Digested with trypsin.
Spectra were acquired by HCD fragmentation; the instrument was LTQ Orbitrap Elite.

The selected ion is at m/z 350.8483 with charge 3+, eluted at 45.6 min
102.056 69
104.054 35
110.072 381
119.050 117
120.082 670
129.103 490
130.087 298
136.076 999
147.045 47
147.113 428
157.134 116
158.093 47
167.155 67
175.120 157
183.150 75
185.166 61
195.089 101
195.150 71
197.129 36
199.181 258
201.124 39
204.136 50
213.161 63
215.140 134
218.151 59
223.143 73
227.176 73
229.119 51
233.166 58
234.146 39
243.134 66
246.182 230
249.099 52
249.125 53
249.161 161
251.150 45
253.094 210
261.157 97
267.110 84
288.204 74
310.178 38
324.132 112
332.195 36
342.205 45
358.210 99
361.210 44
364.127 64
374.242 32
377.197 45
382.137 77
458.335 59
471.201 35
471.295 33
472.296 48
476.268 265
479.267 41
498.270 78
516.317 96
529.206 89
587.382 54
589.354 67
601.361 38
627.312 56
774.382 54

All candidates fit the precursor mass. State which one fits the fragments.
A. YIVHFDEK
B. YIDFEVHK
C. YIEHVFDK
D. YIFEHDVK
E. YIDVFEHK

D, i.e. YIFEHDVK.

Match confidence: 99%
Fragment ions: 102.06 = E immonium, 110.07 = H immonium, 120.08 = F immonium, 129.10 = y1-H2O, 130.09 = y1-NH3, 136.08 = Y immonium, 147.11 = y1, 246.18 = y2, 249.10 = internal-EH-H2O, 249.16 = a2, 253.09 = internal-HD, 267.11 = internal-EH, 361.21 = y3, 364.13 = internal-EHD-H2O, 382.14 = internal-EHD, 498.27 = y4, 529.21 = internal-FEHD, 627.31 = y5, 774.38 = y6